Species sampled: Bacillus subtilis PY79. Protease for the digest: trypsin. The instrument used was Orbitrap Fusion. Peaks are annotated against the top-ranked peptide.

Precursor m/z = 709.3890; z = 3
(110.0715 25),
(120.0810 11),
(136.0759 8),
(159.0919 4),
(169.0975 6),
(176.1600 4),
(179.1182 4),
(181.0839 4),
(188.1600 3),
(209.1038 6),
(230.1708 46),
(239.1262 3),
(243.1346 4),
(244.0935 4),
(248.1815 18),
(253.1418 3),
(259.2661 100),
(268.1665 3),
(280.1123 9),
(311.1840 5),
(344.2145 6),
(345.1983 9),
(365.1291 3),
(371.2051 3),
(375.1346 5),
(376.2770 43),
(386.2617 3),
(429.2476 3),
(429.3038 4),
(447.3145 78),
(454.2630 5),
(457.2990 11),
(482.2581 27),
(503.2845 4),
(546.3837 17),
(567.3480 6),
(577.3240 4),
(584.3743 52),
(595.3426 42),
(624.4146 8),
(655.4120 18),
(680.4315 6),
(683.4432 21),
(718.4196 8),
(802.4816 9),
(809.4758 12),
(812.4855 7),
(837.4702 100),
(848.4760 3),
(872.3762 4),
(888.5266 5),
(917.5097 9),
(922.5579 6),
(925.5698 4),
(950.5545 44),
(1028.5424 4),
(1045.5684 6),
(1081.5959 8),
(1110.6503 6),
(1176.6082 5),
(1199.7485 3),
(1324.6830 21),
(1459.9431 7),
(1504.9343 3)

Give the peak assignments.
376.2770 (y1 +K(+229.16)), 447.3145 (y2 +A), 584.3743 (y3 +H), 655.4120 (y4 +A), 802.4816 (y5 +F), 917.5097 (y6 +D), 1045.5684 (y7 +Q), 1176.6082 (y8 +M), 345.1983 (b1 +(+229.16)-D), 482.2581 (b2 +H), 595.3426 (b3 +L), 837.4702 (b5 +LE), 950.5545 (b6 +L), 1081.5959 (b7 +M), 1324.6830 (b9 +QD), 429.3038 (y2-H2O), 1028.5424 (y7-NH3), 454.2630 (a2), 567.3480 (a3), 809.4758 (a5), 922.5579 (a6), 209.1038 (int(AH)), 243.1346 (int(LE)), 244.0935 (int(QD)), 375.1346 (int(MQD)), 110.0715 (H immonium), 120.0810 (F immonium), 230.1708 (whole tag)

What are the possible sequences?
#1 (+229.16)-DHLLELMQDFAHAK(+229.16) [0.99]

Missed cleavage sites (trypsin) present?
No, none.

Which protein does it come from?
Stage IV sporulation protein A (spoIVA, P35149), residues 334 to 347.

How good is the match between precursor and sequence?
The calculated m/z is 709.3871, so the error is +2.6 ppm.

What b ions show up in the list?
b1, b2, b3, b5, b6, b7 and b9.